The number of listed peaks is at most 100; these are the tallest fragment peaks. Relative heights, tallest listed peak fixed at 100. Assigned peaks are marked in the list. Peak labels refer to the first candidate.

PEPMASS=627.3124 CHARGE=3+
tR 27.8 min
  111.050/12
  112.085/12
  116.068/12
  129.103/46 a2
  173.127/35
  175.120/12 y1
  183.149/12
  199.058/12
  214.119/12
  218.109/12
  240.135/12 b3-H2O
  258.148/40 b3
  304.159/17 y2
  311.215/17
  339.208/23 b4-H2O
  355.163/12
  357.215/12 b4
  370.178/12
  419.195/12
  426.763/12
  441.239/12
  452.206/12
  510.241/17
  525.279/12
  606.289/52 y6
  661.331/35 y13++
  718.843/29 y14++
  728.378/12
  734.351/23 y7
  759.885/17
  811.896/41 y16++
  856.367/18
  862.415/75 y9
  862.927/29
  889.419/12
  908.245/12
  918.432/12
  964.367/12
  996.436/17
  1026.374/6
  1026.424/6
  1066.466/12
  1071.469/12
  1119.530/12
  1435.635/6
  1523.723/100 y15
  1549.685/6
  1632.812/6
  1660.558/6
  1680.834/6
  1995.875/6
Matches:
1) GVTVSDVRGFGAQGGSTER - 0.99
Modified residues: none
Observed mass: 1878.915 Da
Order taken from the database: G1-T3, V7-F10, G11-A12, G14-T17

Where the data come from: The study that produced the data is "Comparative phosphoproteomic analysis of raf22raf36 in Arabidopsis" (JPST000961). Source species: Arabidopsis thaliana. The protease used was trypsin. Instrument = TripleTOF 5600.